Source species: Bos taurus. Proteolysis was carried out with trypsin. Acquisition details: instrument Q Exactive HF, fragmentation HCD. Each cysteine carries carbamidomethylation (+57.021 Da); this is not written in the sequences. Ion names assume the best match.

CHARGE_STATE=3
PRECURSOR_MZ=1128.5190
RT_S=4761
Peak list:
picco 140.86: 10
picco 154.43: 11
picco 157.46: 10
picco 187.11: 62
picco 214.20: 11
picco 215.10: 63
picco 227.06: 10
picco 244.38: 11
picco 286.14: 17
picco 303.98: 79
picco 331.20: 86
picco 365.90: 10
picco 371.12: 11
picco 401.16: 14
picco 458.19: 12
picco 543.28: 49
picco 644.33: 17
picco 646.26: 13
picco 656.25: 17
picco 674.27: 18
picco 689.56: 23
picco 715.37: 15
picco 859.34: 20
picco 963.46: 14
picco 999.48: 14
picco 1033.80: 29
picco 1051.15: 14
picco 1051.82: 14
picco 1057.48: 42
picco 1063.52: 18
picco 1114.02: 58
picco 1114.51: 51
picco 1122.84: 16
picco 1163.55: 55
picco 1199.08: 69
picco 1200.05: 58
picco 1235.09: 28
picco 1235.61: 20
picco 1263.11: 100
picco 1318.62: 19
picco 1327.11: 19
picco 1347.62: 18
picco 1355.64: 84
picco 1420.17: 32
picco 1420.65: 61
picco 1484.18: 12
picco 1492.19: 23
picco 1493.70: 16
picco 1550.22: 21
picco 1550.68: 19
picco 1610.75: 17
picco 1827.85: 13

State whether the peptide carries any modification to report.
No modifications to list.

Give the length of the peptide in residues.
Residue count: 34.

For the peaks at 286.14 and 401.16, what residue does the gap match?
For a gap of 115.02, the match is aspartate (D), with residue mass 115.03.

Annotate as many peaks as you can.
a2 at 187.11 | b2 at 215.10 | b3 at 286.14 | y3 at 331.20 | b4 at 401.16 | b5 at 458.19 | y5 at 543.28 | y6 at 644.33 | b7-H2O at 656.25 | b7 at 674.27 | y7 at 715.37 | b9 at 859.34 | y18++ at 963.46 | y20++ at 1063.52 | y21++ at 1114.02 | precursor-NH3+++ at 1122.84 | y22++ at 1163.55 | y23++ at 1199.08 | y25++ at 1263.11 | y26-NH3++ at 1318.62 | y26++ at 1327.11 | y27++ at 1355.64 | y28++ at 1420.17 | y30++ at 1492.19 | y15 at 1610.75

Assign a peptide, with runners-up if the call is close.
DVADGSEGQGAAVTEAVESSAEHQLTEATPDPSK
Confidence: firm

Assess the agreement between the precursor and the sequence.
Computed m/z 1128.5168, giving +2.0 ppm error.

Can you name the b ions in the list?
b2, b3, b4, b5, b7 and b9.

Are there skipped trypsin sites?
It has none.